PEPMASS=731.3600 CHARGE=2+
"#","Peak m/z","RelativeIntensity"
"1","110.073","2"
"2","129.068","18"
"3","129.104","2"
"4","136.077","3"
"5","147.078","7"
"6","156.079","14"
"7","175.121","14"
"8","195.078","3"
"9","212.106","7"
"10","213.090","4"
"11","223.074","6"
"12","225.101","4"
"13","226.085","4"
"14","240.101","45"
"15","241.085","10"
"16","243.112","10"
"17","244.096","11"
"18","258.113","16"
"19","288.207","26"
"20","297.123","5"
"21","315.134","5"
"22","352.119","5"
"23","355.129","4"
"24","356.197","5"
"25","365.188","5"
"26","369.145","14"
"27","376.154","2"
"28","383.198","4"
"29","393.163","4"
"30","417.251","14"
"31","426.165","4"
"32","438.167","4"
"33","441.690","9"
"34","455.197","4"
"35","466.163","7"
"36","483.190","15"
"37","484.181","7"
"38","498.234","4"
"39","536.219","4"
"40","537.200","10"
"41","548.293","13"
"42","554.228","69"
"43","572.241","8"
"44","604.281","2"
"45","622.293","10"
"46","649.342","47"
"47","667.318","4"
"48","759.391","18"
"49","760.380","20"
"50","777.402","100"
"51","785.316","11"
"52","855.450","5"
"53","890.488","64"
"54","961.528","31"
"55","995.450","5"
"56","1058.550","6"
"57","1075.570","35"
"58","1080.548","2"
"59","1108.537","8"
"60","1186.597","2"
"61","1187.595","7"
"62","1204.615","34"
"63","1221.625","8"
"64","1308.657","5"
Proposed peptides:
  EQENAIQTMELR	0.99
PTMs: none
Calculated mass: 1460.6929 Da
Explained intensity: 75%
Cleavages seen: 10 of 11
Source protein: Sorting nexin-8 (SNX8, Q9Y5X2)
Taxon: Homo sapiens
Interpreted peaks:
175.121,y1
226.085,internal EN-H2O
240.101,b2-H2O
241.085,b2-NH3
244.096,internal EN
258.113,b2
288.207,y2
297.123,internal ENA-H2O
315.134,internal ENA
369.145,b3-H2O
417.251,y3
483.190,b4-H2O
548.293,y4
554.228,b5-H2O
572.241,b5
649.342,y5
667.318,b6-H2O
759.391,y6-H2O
760.380,y6-NH3
777.402,y6
890.488,y7
961.528,y8
1058.550,y9-NH3
1075.570,y9
1186.597,y10-H2O
1187.595,y10-NH3
1204.615,y10

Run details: In terms of species, the sample is from Homo sapiens. Method used for fragmentation: HCD.